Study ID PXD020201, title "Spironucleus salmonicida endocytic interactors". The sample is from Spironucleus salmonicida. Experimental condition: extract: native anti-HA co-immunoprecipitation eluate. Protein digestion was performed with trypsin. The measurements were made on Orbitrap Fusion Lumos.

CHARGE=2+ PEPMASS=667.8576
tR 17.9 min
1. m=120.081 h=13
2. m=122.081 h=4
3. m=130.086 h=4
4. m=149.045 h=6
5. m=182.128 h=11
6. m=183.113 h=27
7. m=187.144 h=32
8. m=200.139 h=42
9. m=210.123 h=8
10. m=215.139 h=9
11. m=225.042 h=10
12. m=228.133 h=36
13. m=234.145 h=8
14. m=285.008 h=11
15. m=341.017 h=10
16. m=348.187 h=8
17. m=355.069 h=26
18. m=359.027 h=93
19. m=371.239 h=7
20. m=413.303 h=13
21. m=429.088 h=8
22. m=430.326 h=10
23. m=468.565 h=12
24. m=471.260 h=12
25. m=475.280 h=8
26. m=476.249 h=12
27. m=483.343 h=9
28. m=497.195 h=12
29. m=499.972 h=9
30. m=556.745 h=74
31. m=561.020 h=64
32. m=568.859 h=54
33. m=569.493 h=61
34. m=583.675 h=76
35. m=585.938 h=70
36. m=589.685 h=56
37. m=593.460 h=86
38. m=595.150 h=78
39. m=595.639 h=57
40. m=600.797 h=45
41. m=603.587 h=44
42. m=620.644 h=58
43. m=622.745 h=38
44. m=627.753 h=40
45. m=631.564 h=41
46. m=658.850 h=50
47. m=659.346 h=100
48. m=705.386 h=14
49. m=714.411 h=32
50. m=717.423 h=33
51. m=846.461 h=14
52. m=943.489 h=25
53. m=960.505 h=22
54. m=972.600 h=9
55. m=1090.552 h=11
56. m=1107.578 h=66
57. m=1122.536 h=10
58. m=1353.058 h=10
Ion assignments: Imm-F 120.08, y1-NH3 130.09, a2 200.14, b2-H2O 210.12, b2 228.13, y2 234.15, y3 348.19, y4 476.25, p-H2O(2+) 658.85, p-NH3(2+) 659.35, y6 717.42, y7 846.46, y8-NH3 943.49, y8 960.51, y9-NH3 1090.55, y9 1107.58
Candidates:
1. QVFNEIKQNSK (99%)
Mods: none
Theoretical neutral mass: 1333.6990 Da
Mass error: +1.2 ppm
Share of listed intensity explained: 25%
Protein's organism: Spironucleus salmonicida
Measured neutral mass: 1333.701 Da
Order not shown by the fragments: Q1-V2, I6-K7, S10-K11